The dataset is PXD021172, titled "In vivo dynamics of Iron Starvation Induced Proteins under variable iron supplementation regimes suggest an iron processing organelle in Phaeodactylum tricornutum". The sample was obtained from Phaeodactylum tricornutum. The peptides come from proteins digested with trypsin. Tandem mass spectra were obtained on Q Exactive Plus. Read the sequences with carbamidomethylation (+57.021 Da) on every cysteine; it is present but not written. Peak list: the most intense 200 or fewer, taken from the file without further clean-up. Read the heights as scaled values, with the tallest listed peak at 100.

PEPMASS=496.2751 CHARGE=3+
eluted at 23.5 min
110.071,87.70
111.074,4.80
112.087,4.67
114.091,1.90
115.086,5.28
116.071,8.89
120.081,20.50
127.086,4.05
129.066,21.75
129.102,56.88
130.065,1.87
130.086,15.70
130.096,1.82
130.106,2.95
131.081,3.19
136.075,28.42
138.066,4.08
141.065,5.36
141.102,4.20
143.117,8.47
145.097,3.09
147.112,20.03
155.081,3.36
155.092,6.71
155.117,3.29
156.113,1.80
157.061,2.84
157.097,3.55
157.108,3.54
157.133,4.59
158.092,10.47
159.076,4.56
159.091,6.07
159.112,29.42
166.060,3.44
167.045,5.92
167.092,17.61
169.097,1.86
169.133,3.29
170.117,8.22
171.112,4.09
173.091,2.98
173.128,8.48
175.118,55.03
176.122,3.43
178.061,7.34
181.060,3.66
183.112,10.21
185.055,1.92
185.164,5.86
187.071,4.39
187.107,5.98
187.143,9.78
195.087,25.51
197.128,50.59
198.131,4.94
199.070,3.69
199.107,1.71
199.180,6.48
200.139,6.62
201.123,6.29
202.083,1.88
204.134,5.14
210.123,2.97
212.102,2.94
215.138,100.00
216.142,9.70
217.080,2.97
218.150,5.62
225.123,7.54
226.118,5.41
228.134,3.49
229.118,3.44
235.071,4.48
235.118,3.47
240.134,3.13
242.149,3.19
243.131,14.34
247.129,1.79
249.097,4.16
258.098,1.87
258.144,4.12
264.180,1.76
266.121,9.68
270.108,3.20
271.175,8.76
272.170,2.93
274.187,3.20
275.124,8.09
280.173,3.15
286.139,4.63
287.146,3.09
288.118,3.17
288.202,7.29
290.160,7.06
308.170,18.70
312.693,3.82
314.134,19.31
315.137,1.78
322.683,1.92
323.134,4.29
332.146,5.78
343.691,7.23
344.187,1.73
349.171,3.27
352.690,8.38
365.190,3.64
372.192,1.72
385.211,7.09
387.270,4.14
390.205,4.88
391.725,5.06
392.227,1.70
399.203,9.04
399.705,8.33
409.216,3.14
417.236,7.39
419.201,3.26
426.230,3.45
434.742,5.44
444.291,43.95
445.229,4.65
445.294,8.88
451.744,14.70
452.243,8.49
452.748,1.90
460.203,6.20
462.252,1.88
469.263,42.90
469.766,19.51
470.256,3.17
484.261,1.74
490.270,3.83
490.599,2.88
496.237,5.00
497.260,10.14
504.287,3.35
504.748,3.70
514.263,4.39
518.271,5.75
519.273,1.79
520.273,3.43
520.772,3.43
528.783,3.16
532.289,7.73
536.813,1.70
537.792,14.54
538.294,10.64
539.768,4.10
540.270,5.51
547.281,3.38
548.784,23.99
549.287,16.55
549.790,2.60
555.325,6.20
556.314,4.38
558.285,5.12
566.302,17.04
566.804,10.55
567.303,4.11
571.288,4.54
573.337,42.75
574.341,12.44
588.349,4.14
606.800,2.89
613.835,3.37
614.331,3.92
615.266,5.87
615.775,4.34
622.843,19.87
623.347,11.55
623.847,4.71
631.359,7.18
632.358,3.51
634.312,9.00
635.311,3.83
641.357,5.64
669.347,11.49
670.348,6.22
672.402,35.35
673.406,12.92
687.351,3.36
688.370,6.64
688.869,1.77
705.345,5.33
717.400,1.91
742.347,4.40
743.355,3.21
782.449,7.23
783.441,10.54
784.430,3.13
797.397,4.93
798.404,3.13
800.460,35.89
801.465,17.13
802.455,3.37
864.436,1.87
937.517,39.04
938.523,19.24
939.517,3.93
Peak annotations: y1 175.118; y2 288.202; y3 387.270; y4 444.291; y5 573.337; y6 672.402; y7 800.460; y8 937.517; y8^2 469.263; y9^2 537.792; y10^2 566.302; y11^2 622.843; b2 243.131; b6 687.351; y1-H2O 157.108; y1-NH3 158.092; y2-NH3 271.175; y5-H2O 555.325; y7-H2O 782.449; y7-NH3 783.441; y7-H2O^2 391.725; y9-H2O^2 528.783; y11-H2O^2 613.835; y11-NH3^2 614.331; b2-H2O 225.123; b5-H2O 532.289; b6-H2O 669.347; b7-H2O 797.397; b7-H2O^2 399.203; a2 215.138; p-H2O^3 490.270; internal-GV-CO 129.102; internal-IG-CO 143.117; internal-GV 157.097; internal-EG-CO 159.076; internal-GH-CO 167.092; internal-IG 171.112; internal-EG 187.071; internal-GH 195.087; internal-QV-CO 200.139; internal-VE-CO 201.123; internal-QV 228.134; internal-VE 229.118; internal-HH-CO 247.129; internal-HH 275.124; internal-VEG 286.139; internal-IGH 308.170; internal-GHH 332.146; internal-HQV 365.190; internal-IGHH 445.229; internal-GHHQ 460.203; immonium H 110.071; immonium R-NH3 112.087; immonium H 13C 111.074; y1 13C 176.122; a2 13C 216.142; y7-H2O^2 13C 392.227; b7-H2O^2 13C 399.705; y4 13C 445.294; y8^2 13C 469.766; y9^2 13C 538.294; y10^2 13C 566.804; y10^2 13C2 567.303; y5 13C 574.341; y11^2 13C 623.347; y11^2 13C2 623.847; b6-H2O 13C 670.348; y6 13C 673.406; b7-H2O 13C 798.404; y7 13C 801.465; y8 13C 938.523
Possible sequences:
1. EIIGHHQVEGVIR (prob. 99%)
Modifications: none
Monoisotopic mass: 1485.8052 Da
Intensity explained: 58%
Bond coverage: 11 of 12
Measured neutral mass: 1485.803 Da
Stretches of unproven order: E1-I2